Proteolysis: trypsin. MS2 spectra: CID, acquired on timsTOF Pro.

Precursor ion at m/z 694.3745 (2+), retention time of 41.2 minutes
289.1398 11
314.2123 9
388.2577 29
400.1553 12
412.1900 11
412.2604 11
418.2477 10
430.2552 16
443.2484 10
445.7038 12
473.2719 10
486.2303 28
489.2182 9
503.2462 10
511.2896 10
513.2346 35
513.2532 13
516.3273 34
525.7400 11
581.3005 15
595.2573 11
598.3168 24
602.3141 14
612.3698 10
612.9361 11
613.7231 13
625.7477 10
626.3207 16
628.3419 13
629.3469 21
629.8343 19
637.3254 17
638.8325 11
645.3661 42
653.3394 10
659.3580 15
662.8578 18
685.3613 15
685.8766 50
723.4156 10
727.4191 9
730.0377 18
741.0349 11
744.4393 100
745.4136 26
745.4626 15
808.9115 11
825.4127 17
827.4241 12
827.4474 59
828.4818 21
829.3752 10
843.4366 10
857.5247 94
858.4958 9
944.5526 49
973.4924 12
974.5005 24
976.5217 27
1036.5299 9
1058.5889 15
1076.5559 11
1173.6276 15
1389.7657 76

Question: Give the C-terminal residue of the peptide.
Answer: Lysine (K)

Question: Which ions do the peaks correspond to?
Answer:
388.26	y(4)
516.33	y(5)
645.37	y(6)
744.44	y(7)
857.52	y(8)
944.55	y(9)
1058.59	y(10)
1173.63	y(11)
628.34	y(6)-17
727.42	y(7)-17
513.23	b(5)-18
626.32	b(6)-18
685.36	parent-18^2+
685.88	parent-17^2+

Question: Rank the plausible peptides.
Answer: LTDNSIVEQALGK [99%]